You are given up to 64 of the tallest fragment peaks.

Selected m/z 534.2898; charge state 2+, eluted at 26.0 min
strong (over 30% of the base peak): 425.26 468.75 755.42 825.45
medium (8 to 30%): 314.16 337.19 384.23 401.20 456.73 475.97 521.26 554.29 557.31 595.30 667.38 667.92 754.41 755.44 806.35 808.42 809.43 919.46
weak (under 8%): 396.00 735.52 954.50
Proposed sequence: LEASIEHLR, 0.99
Mods: none; Molecular formula: C46H78N14O15; Monoisotopic mass: 1066.5771 Da; Error: -11.3 ppm; Share of listed intensity explained: 57%; Protein: IQ motif containing GTPase activating protein 2 (IQGAP2, A0AAA9TLU6); Residues: 1048-1056; Organism: Bos taurus; Measured neutral mass: 1066.565 Da; Order not shown by the fragments: H7-R9
Fragment annotation: 314.16 b3, 401.20 b4, 425.26 y3, 468.75 y8-18(2+), 554.29 y4, 667.38 y5, 754.41 y6, 808.42 y7-17, 825.45 y7, 954.50 y8

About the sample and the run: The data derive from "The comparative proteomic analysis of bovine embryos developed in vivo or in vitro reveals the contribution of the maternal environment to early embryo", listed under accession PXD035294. Sample organism: Bos taurus. The proteins underwent trypsin digestion. Acquired on timsTOF.